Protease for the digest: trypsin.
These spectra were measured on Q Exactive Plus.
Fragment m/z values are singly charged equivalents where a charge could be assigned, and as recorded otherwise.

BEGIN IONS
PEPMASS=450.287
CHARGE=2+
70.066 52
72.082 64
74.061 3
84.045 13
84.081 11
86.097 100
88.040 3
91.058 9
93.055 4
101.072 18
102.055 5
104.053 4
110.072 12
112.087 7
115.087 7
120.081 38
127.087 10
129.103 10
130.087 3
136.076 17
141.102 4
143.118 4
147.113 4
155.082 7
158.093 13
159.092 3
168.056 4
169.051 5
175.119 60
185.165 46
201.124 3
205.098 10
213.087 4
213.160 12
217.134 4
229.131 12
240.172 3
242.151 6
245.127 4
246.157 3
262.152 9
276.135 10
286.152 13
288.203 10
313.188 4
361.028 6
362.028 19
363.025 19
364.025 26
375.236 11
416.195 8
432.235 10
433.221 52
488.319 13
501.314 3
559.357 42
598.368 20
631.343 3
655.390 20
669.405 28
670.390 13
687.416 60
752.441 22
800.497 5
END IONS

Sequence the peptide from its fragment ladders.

The neutral mass of the precursor (m/z 450.287, 2+) is 898.559 Da.

The y series is read from the C-terminus and starts from water plus a proton (19.018):
y1 175.119: +156.101 = R
y2 262.152: +87.033 = S
y3 375.236: +113.084 = L/I
y4 488.319: +113.083 = L/I
y5 559.357: +71.038 = A
y6 687.416: +128.059 = Q
y7 800.497: +113.081 = L/I
MH+ exceeds the last y ion by 99.07, corresponding to V

The peptide comes out as VLQALLSR, calculated mass 898.560 Da. The ladders do not distinguish L from I.

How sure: 0.99
Fragment assignments: 72.082 immonium V | 84.045 immonium Q-NH3 | 86.097 immonium L/I | 101.072 immonium Q | 112.087 immonium R-NH3 | 158.093 y1-NH3 | 175.119 y1 | 185.165 a2 | 201.124 internal LS | 213.160 b2 | 242.151 internal LQ | 245.127 y2-NH3 | 262.152 y2 | 313.188 internal LQA | 375.236 y3 | 488.319 y4 | 559.357 y5 | 669.405 y6-H2O | 670.390 y6-NH3 | 687.416 y6 | 800.497 y7